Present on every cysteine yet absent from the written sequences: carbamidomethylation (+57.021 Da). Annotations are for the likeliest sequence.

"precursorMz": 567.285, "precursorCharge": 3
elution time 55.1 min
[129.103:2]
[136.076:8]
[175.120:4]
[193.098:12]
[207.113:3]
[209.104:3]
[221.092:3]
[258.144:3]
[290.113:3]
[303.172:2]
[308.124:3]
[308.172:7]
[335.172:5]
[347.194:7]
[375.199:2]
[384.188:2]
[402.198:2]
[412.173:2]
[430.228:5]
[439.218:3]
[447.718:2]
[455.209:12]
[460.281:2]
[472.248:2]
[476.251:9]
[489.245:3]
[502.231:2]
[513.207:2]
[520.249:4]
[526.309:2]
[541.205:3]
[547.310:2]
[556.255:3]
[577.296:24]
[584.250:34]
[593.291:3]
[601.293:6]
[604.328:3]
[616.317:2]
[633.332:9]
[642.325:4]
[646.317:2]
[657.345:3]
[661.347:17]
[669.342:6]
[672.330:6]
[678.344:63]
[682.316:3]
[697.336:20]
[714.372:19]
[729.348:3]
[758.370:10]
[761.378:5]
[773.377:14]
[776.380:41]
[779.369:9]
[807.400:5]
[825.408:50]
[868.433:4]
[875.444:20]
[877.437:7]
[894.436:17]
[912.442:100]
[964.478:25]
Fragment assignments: 129.103 -> y1-H2O | 209.104 -> b2 | 258.144 -> y2-H2O | 308.172 -> b3 | 347.194 -> y3 | 455.209 -> b4 | 460.281 -> y4 | 520.249 -> b9^2 | 547.310 -> y5 | 556.255 -> a5 | 584.250 -> b5 | 604.328 -> y6 | 661.347 -> y7 | 669.342 -> a6 | 697.336 -> b6 | 758.370 -> y8-H2O | 776.380 -> y8 | 875.444 -> y9
Likeliest peptide: AHVM[Oxidation]EIQVN[Deamidated]GGSIAEK
Match probability: 0.99
Chemical formula: C71H118N20O26S; Calculated monoisotopic mass: 1698.8247 Da; Bond coverage: 12 of 15; Protein: 60S ribosomal protein L3, putative (BN1205_068250, B9PMX8); Location: 175-190; Organism: Toxoplasma gondii; Neutral mass: 1698.833 Da

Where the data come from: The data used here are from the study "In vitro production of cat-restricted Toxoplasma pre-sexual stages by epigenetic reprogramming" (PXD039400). Species listed for the study: Homo sapiens and Toxoplasma gondii RH. Sample conditions: strain: RH AP2XII-1 mAID / AP2XI-2 mAID; material: infected human foreskin fibroblast cells; genotype: AP2XII-1 and AP2XI-2 conditional double knockdown (auxin-inducible degron); treatment: indole-3-acetic acid (AP2 depletion); time: 48 h; medium: DMEM with 10% fetal bovine serum. Cleaved with trypsin. MS instrument: Q Exactive HF.